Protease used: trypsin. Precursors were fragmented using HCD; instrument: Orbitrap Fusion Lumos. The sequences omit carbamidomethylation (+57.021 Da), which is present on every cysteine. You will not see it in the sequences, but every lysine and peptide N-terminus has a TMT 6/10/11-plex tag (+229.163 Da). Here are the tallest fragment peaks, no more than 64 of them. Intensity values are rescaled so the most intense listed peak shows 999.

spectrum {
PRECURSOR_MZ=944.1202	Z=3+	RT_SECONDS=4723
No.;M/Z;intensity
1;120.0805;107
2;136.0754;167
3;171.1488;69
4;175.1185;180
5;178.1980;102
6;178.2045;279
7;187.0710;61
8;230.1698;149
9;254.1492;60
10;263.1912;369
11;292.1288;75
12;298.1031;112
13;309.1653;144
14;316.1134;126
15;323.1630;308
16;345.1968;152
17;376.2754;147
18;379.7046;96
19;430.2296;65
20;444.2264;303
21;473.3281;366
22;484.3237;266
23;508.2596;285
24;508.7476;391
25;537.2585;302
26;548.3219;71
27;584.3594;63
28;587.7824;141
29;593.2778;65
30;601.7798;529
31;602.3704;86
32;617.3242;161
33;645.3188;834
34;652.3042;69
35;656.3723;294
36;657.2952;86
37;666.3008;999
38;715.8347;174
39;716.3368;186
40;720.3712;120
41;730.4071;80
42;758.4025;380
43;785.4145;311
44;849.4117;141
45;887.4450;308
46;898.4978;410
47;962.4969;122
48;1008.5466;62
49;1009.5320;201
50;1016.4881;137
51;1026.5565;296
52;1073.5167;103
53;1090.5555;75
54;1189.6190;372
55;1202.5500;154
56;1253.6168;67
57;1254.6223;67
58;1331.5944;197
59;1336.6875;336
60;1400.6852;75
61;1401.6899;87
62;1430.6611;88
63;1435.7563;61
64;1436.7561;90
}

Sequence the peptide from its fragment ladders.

With m/z 944.1202 and charge 3+, the precursor has a neutral mass of 2829.339 Da.

y ladder (C-terminus first), start = water + proton (19.018):
y1 175.1185: +156.1007 = R
y? 548.3219: +373.2034 = a gap that this step does not resolve
y? 720.3712: +172.0493 = possibly D + G
y? 849.4117: +129.0405 = E
y? 962.4969: +113.0852 = L/I
y? 1090.5555: +128.0586 = Q
y? 1253.6168: +163.0613 = Y
y? 1400.6852: +147.0684 = F
Last y ion to MH+: 1429.66 = a gap that this step does not resolve

Reading from the N-terminal end, the b series starts at a proton (1.007):
b1 345.1968: +344.1895 = D with the terminal +229.16
b2 508.2596: +163.0628 = Y
b3 645.3188: +137.0592 = H
b4 758.4025: +113.0837 = L/I
b5 887.4450: +129.0425 = E
b6 1016.4881: +129.0431 = E
b7 1073.5167: +57.0286 = G
b8 1202.5500: +129.0333 = E
b9 1331.5944: +129.0444 = E
b10 1430.6611: +99.0667 = V

Together the steps give DYHLEEGEEVFYQLE[gap 172.0493][gap 373.2034]R, with each open stretch written as its mass. Each L may be isoleucine.

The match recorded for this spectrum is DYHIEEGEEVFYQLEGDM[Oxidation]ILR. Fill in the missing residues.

172.0493 = GD (calculated 172.048)
373.2034 = M[Oxidation]IL (calculated 373.204)
Calculated mass 2829.337 Da; observed 2829.339 Da.

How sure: confident
Fragment matches: [(120.0805, "imm. F"), (136.0754, "imm. Y"), (175.1185, "y1"), (187.0710, "int(EG)"), (230.1698, "tag ion"), (292.1288, "int(YQ)"), (298.1031, "int(EEG-H2O)"), (316.1134, "int(EEG)"), (323.1630, "b3^2"), (345.1968, "b1"), (379.7046, "b4^2"), (444.2264, "b5^2"), (484.3237, "y4-CH4SO"), (508.2596, "b2"), (508.7476, "b6^2"), (537.2585, "b7^2"), (548.3219, "y4"), (601.7798, "b8^2"), (617.3242, "a3"), (645.3188, "b3"), (656.3723, "y6-CH4SO"), (657.2952, "b9-H2O^2"), (666.3008, "b9^2"), (715.8347, "b10^2"), (716.3368, "b10^2+i"), (720.3712, "y6"), (730.4071, "a4"), (758.4025, "b4"), (785.4145, "y7-CH4SO"), (849.4117, "y7"), (887.4450, "b5"), (898.4978, "y8-CH4SO"), (962.4969, "y8"), (1016.4881, "b6"), (1026.5565, "y9-CH4SO"), (1073.5167, "b7"), (1090.5555, "y9"), (1189.6190, "y10-CH4SO"), (1202.5500, "b8"), (1253.6168, "y10"), (1254.6223, "y10+i"), (1331.5944, "b9"), (1336.6875, "y11-CH4SO"), (1400.6852, "y11"), (1401.6899, "y11+i"), (1430.6611, "b10"), (1435.7563, "y12-CH4SO"), (1436.7561, "y12-CH4SO+i")]